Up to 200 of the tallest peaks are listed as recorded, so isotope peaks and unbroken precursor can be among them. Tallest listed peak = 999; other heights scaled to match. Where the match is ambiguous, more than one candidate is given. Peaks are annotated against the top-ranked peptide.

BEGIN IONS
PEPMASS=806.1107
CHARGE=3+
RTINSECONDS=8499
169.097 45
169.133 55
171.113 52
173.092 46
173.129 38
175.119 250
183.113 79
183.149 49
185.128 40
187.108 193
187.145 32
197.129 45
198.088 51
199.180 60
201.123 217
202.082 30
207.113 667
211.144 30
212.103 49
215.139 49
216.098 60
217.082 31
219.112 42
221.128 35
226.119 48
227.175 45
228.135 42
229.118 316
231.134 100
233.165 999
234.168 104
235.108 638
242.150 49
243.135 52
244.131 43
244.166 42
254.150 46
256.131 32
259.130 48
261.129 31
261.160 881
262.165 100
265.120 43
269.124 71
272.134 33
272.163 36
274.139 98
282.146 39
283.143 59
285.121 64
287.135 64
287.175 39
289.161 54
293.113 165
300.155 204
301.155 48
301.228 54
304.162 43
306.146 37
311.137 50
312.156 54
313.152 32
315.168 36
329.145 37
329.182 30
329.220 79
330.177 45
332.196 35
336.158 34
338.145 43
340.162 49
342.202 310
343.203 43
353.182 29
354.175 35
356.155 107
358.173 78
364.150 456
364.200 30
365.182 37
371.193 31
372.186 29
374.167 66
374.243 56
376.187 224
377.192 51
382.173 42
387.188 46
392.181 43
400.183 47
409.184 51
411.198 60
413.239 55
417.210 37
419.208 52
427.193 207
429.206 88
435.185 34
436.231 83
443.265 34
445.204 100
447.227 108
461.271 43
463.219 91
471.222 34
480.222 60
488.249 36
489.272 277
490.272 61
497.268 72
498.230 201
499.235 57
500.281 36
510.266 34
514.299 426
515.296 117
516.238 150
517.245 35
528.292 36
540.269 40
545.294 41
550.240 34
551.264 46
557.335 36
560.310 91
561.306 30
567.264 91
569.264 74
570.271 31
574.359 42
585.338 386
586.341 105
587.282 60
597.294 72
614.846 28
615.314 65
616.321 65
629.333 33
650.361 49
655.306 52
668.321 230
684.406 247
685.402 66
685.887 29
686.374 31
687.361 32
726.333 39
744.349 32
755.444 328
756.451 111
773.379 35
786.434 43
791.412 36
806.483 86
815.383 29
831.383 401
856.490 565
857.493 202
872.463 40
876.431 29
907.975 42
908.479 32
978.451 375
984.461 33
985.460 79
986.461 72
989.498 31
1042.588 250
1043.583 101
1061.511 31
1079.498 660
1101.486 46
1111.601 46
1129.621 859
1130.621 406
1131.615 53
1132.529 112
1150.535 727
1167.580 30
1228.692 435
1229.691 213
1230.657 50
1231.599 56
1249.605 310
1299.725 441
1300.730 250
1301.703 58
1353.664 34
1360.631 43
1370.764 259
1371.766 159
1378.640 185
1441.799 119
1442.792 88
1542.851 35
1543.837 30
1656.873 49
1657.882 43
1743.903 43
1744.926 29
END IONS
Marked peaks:
175.119,y(1)
198.088,internal-ASG-18
202.082,internal-SGG
216.098,internal-ASG
226.119,internal-TAA-18
233.165,a(2)
234.168,a(2) 13C
242.150,internal-AAV
244.131,internal-TAA
254.150,internal-LAS-18
261.160,b(2)
262.165,b(2) 13C
272.163,internal-LAS
287.135,y(2)-17
300.155,internal-DLA
304.162,y(2)
315.168,internal-TAAA
329.182,internal-LASG
342.202,internal-LID
343.203,internal-LID 13C
374.243,b(3)
387.188,internal-DLAS
413.239,internal-IDLA
489.272,b(4)
490.272,b(4) 13C
497.268,y(4)-17
514.299,y(4)
585.338,y(5)
586.341,y(5) 13C
614.846,y(11)^2
650.361,y(12)^2
684.406,y(6)
685.887,y(13)^2
755.444,y(7)
756.451,y(7) 13C
856.490,y(8)
857.493,y(8) 13C
872.463,y(18)^2
907.975,y(19)^2
908.479,y(19)^2 13C
1042.588,y(9)
1043.583,y(9) 13C
1111.601,y(10)-18
1129.621,y(10)
1130.621,y(10) 13C
1131.615,y(10) 13C2
1228.692,y(11)
1229.691,y(11) 13C
1299.725,y(12)
1300.730,y(12) 13C
1370.764,y(13)
1371.766,y(13) 13C
1441.799,y(14)
1442.792,y(14) 13C
1542.851,y(15)
Match: FLIDLASGGTAAAVSK(cm)TAVAPIER (75%) or something unlisted (25%)
Observed mass: 2415.310 Da

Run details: Species listed for the study: Caenorhabditis elegans and Homo sapiens. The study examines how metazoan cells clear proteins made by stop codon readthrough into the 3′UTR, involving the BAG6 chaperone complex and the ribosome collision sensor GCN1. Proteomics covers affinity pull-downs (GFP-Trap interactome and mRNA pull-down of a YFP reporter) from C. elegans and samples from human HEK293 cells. Protein digestion was performed with trypsin. MS/MS on Q Exactive HF, fragmentation by HCD.